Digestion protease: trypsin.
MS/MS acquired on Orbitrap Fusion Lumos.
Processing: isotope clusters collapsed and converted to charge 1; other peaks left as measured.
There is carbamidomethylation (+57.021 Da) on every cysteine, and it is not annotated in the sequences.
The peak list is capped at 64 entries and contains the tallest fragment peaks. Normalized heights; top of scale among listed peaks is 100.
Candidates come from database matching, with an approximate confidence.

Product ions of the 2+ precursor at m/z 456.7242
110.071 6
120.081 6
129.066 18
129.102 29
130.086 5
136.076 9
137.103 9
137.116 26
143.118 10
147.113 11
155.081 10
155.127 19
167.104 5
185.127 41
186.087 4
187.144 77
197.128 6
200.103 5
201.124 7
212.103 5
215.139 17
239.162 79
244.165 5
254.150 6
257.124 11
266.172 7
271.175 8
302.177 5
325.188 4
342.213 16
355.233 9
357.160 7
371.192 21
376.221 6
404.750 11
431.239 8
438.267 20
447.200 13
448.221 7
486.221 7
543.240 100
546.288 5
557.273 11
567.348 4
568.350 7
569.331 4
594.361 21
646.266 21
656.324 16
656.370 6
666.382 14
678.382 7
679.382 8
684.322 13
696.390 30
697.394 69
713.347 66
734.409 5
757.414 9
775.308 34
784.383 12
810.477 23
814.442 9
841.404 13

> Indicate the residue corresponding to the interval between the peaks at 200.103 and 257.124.
It works out to 57.021, which fits glycine (G) (residue mass 57.021).

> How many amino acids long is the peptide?
Length: 10 residues.

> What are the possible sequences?
AGAGLGDGER[+10.0083]
Certainty: 99%

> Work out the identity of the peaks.
| m/z | ion |
|---|---|
| 129.07 | b2 |
| 185.13 | y1 |
| 186.09 | internal-GAG |
| 200.10 | b3 |
| 257.12 | b4 |
| 371.19 | y3 |
| 486.22 | y4 |
| 543.24 | y5 |
| 656.32 | y6 |
| 713.35 | y7 |
| 784.38 | y8 |
| 841.40 | y9 |

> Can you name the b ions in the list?
b2, b3 and b4.

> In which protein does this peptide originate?
Serrate RNA effector molecule homolog (SRRT, Q9BXP5), residues 291 to 300.

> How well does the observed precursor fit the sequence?
Using the theoretical m/z of 456.7241, one obtains an error of +0.2 ppm.

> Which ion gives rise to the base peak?
Identity of m/z 543.240: y5 - the last 5 residues (GDGER), charge 1+.